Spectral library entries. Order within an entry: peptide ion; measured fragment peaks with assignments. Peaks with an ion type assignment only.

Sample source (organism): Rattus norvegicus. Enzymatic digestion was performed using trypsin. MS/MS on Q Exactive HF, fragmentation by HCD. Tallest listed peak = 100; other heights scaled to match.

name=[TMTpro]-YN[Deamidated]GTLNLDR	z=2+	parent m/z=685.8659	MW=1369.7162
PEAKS
{136.076, 13} (Y immonium)
{157.108, 3} (y1-H2O)
{158.092, 15} (y1-NH3)
{175.119, 100} (y1)
{200.139, 6} (internal-LN-CO)
{228.134, 10} (internal-LN)
{229.118, 3} (internal-LD)
{256.093, 3} (internal-N[Deamidated]GT-H2O)
{273.119, 10} (y2-NH3)
{274.103, 5} (internal-N[Deamidated]GT)
{290.145, 5} (y2)
{305.214, 25} (whole tag)
{343.161, 3} (internal-NLD)
{386.203, 7} (y3-NH3)
{403.230, 5} (y3)
{440.282, 8} (a1)
{468.278, 7} (b1)
{500.246, 8} (y4-NH3)
{517.272, 4} (y4)
{583.304, 11} (b2)
{630.356, 4} (y5)
{640.325, 5} (b3)
{713.379, 4} (a4)
{723.365, 5} (b4-H2O)
{741.373, 17} (b4)
{770.415, 3} (y7-H2O)
{788.426, 69} (y7)
{854.457, 6} (b5)
{886.423, 3} (y8-NH3)
{903.454, 6} (y8)
{968.498, 5} (b6)
Conf.: 0.99

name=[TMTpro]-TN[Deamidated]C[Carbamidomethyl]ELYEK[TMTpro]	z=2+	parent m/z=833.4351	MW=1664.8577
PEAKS
{136.076, 15} (Y immonium)
{305.214, 100} (whole tag)
{378.266, 9} (a1)
{406.261, 13} (b1)
{451.320, 47} (y1)
{521.289, 34} (b2)
{562.351, 11} (y2-H2O)
{580.363, 21} (y2)
{681.318, 8} (b3)
{743.424, 18} (y3)
{782.368, 22} (a4)
{810.362, 44} (b4)
{856.508, 8} (y4)
{895.448, 15} (a5)
{923.441, 30} (b5)
{1086.505, 13} (b6)
{1215.552, 9} (b7)
Conf.: 0.99

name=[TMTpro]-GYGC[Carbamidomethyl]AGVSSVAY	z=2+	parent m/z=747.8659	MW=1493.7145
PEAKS
{136.076, 7} (Y immonium)
{143.118, 2} (internal-VA-CO)
{147.077, 1} (internal-SS-CO)
{157.061, 3} (internal-SS-H2O)
{157.097, 4} (internal-GV)
{159.113, 5} (internal-VS-CO)
{169.097, 3} (internal-VS-H2O)
{171.113, 4} (internal-VA)
{175.072, 2} (internal-SS)
{182.081, 14} (y1)
{187.108, 7} (internal-VS)
{226.119, 5} (internal-GVS-H2O)
{228.134, 2} (internal-AGV)
{232.075, 1} (internal-C[Carbamidomethyl]A)
{244.129, 3} (internal-GVS)
{253.118, 7} (y2)
{256.129, 7} (internal-VSS-H2O)
{258.145, 1} (internal-SVA)
{274.140, 3} (internal-VSS)
{289.097, 3} (internal-GC[Carbamidomethyl]A)
{305.215, 8} (whole tag)
{345.177, 1} (internal-SSVA)
{362.236, 9} (b1)
{497.305, 4} (a2)
{525.300, 15} (b2)
{582.321, 18} (b3)
{714.357, 9} (a4)
{742.352, 39} (b4)
{785.394, 8} (a5)
{813.389, 25} (b5)
{842.416, 3} (a6)
{870.410, 100} (b6)
{941.484, 5} (a7)
{969.479, 7} (b7)
{1038.502, 2} (b8-H2O)
{1056.510, 2} (b8)
{1125.532, 6} (b9-H2O)
Conf.: 0.99

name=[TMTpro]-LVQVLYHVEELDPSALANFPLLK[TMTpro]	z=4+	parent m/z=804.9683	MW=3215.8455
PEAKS
{120.081, 100} (F immonium)
{136.076, 38} (Y immonium)
{157.097, 5} (internal-PS-CO)
{157.134, 6} (internal-AL-CO)
{167.082, 14} (internal-PS-H2O)
{183.149, 22} (internal-PL-CO)
{185.092, 5} (internal-PS)
{185.129, 9} (internal-AL)
{186.087, 4} (internal-AN)
{201.123, 4} (internal-VE-CO)
{211.144, 19} (internal-PL)
{228.134, 5} (internal-VQ)
{229.118, 6} (internal-VE)
{262.118, 4} (internal-NF)
{301.130, 10} (internal-YH)
{305.214, 26} (whole tag)
{390.303, 8} (a1)
{414.213, 6} (internal-LYH)
{418.298, 20} (b1)
{451.320, 96} (y1)
{461.305, 6} (y5 2+)
{517.367, 12} (b2)
{564.404, 41} (y2)
{579.353, 17} (b7 2+)
{628.889, 6} (b8 2+)
{645.425, 8} (b3)
{677.487, 15} (y3)
{693.408, 15} (b9 2+)
{744.493, 14} (b4)
{757.931, 38} (b10 2+)
{774.540, 32} (y4)
{814.470, 12} (b11 2+)
{857.577, 12} (b5)
{871.986, 65} (b12 2+)
{955.522, 7} (b14-NH3 2+)
{964.026, 6} (b14 2+)
{1020.639, 17} (b6)
Conf.: 0.99